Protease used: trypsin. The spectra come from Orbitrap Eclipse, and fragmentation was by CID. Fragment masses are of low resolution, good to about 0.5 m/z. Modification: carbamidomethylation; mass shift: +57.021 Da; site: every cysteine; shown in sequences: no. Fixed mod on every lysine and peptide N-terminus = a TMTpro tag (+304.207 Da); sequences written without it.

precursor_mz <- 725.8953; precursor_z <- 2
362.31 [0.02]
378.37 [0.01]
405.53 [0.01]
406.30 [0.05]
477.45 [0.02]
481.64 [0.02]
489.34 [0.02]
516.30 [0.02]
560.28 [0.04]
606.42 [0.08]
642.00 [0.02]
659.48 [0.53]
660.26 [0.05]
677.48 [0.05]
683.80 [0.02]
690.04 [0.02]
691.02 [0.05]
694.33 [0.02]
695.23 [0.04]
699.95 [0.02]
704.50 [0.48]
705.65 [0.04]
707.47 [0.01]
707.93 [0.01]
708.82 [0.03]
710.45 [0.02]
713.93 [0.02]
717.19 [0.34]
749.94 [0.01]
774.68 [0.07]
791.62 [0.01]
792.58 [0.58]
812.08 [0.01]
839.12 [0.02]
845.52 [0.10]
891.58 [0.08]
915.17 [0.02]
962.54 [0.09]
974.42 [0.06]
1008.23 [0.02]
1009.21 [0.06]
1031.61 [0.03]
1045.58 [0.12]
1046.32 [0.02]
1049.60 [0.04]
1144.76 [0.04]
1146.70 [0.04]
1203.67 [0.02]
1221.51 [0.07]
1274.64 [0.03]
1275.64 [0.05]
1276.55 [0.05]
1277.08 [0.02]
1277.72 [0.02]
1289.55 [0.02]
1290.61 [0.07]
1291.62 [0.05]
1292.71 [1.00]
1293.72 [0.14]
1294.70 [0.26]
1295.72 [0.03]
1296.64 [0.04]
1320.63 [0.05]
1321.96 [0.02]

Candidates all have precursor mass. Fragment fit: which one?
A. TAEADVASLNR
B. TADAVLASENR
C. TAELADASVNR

(A)
The b and y ions that match come to 16 for A, 5 for B and 7 for C.

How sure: confident
Peak annotations: 489.34 y4, 659.48 y6, 845.52 y8, 1045.58 y10, 406.30 b1, 477.45 b2, 606.42 b3, 677.48 b4, 792.58 b5, 891.58 b6, 962.54 b7, 1049.60 b8, 1031.61 b8-H2O, 1144.76 b9-H2O, 378.37 a1, 717.19 parent-H2O++